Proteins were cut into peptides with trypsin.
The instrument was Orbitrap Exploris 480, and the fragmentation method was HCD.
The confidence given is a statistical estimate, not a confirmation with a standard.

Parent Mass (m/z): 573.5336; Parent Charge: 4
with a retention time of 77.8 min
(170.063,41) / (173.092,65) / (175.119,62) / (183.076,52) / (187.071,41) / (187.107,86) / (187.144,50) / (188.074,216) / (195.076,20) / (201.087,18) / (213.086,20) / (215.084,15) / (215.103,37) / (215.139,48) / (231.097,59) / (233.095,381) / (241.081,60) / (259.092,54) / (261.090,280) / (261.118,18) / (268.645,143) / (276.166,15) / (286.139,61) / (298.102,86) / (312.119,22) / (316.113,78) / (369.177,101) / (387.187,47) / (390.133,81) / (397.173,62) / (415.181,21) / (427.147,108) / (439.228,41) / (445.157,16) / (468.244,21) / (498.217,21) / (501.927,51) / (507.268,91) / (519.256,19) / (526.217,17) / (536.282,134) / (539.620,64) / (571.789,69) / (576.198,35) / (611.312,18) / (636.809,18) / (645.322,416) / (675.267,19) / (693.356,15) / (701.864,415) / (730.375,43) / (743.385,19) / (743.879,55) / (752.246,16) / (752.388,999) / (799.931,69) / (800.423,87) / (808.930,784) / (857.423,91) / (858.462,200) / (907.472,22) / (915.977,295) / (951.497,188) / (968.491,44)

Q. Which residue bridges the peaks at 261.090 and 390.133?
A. A gap of 129.043 fits glutamate (E), residue mass 129.043.

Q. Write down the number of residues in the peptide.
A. The peptide is 19 residues long.

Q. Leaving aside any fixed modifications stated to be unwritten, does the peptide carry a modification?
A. No, none to report.

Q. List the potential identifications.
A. MEEADVLTLFERPSHPYTR (0.99)

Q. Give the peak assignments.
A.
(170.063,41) [unassigned] / (173.092,65) [int EA-CO] / (175.119,62) [y1] / (183.076,52) [int EA-H2O] / (187.071,41) [int AD] / (187.107,86) [int DV-CO] / (187.144,50) [int LT-CO] / (188.074,216) [unassigned] / (195.076,20) [unassigned] / (201.087,18) [int EA] / (213.086,20) [unassigned] / (215.084,15) [unassigned] / (215.103,37) [int DV] / (215.139,48) [int LT] / (231.097,59) [int EE-CO] / (233.095,381) [a2] / (241.081,60) [int EE-H2O] / (259.092,54) [int EE] / (261.090,280) [b2] / (261.118,18) [unassigned] / (268.645,143) [y4++] / (276.166,15) [y2] / (286.139,61) [int ADV] / (298.102,86) [int EAD-H2O] / (312.119,22) [unassigned] / (316.113,78) [int EAD] / (369.177,101) [unassigned] / (387.187,47) [unassigned] / (390.133,81) [b3] / (397.173,62) [unassigned] / (415.181,21) [int EADV] / (427.147,108) [unassigned] / (439.228,41) [y3] / (445.157,16) [int EEAD] / (468.244,21) [y11+++] / (498.217,21) [unassigned] / (501.927,51) [y12+++] / (507.268,91) [y8++] / (519.256,19) [y4-NH3] / (526.217,17) [unassigned] / (536.282,134) [y4] / (539.620,64) [y13+++] / (571.789,69) [y9++] / (576.198,35) [b5] / (611.312,18) [unassigned] / (636.809,18) [y10-NH3++] / (645.322,416) [y10++] / (675.267,19) [b6] / (693.356,15) [y11-NH3++] / (701.864,415) [y11++] / (730.375,43) [unassigned] / (743.385,19) [y12-H2O++] / (743.879,55) [y12-NH3++] / (752.246,16) [unassigned] / (752.388,999) [y12++] / (799.931,69) [y13-H2O++] / (800.423,87) [y13-NH3++] / (808.930,784) [y13++] / (857.423,91) [y7] / (858.462,200) [y14++] / (907.472,22) [y15-NH3++] / (915.977,295) [y15++] / (951.497,188) [y16++] / (968.491,44) [unassigned]

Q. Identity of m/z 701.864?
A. m/z: 701.864 | Ion: y11++ | Description: the last 11 residues (LFERPSHPYTR), charge 2+

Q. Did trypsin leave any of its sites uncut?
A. None were missed.

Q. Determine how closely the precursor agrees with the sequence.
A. Expected m/z 573.5336; deviation 0.0 ppm.

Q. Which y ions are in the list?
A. y1, y2, y3, y4, y7, y8, y9, y10, y11, y12, y13, y14, y15 and y16.